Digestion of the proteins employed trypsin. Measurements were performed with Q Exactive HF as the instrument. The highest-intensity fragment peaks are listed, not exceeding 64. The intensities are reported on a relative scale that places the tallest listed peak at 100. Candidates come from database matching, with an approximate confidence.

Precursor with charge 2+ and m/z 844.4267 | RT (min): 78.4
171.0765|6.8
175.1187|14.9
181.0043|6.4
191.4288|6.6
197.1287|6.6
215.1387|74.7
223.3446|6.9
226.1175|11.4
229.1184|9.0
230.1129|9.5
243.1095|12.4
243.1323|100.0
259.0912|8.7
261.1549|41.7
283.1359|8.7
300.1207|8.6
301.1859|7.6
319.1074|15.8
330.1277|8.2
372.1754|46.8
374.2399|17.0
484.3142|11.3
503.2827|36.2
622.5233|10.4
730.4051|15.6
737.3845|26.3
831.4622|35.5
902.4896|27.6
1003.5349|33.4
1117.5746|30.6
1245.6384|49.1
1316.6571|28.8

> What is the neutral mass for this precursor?
1686.839 Da, obtained as 2 × (m/z − 1.00728).

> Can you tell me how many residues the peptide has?
The peptide is 16 residues long.

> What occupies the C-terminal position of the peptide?
Lysine (K).

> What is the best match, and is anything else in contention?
{"LEEAGANTATQVELNK": 0.99}

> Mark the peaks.
261.1549 y2; 374.2399 y3; 503.2827 y4; 730.4051 y6; 831.4622 y7; 902.4896 y8; 1003.5349 y9; 1117.5746 y10; 1245.6384 y12; 1316.6571 y13; 243.1323 b2; 372.1754 b3; 215.1387 a2; 229.1184 internal-VE; 230.1129 internal-TQ; 243.1095 internal-GAN; 259.0912 internal-EE; 330.1277 internal-EEA

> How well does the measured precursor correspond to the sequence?
Computed m/z 844.4285, giving -2.1 ppm error.